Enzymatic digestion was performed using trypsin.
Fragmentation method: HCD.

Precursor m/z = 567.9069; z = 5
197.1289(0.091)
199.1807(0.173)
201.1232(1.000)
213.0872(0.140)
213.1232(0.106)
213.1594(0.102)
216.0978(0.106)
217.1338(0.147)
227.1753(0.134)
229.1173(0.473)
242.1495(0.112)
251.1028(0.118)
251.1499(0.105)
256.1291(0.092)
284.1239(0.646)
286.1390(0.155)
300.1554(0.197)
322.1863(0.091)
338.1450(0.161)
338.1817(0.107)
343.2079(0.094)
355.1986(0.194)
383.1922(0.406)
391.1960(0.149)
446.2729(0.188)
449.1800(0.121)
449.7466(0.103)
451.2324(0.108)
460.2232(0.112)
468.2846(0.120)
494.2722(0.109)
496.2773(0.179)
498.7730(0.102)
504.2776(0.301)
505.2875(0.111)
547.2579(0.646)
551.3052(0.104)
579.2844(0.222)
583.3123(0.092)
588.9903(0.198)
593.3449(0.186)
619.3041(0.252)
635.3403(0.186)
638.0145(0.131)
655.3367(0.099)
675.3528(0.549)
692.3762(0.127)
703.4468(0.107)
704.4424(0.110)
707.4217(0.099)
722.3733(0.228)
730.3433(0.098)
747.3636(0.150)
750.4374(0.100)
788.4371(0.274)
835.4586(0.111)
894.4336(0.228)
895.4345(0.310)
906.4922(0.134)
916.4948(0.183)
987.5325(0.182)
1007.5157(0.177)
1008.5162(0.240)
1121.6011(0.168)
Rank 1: ATPGEVLANAFGLRHSQVAQIKSNGNR [probable, 90%]
Modified residues: none; Formula: C121H199N41O38; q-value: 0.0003; Precursor neutral mass: 2834.498 Da
Fragment matches: a3 at 242.1495; int. TPG at 256.1291; int. PGE at 284.1239; int. GEV at 286.1390; y6(2+) at 338.1817; int. PGEV at 383.1922; y8-18(2+) at 449.7466; y4 at 460.2232; y9(2+) at 494.2722; int. PGEVL at 496.2773; y5 at 547.2579; y16(3+) at 588.9903; y17(3+) at 638.0145; y6 at 675.3528; y7 at 788.4371; y8 at 916.4948; y9 at 987.5325
Probably co-isolated: IQEAHLIFQDLSER (3+), giving y3 at 391.1960; y4 at 504.2776; b5 at 579.2844; y5 at 619.3041; b6 at 692.3762; y6 at 747.3636; y7 at 894.4336; y8 at 1007.5157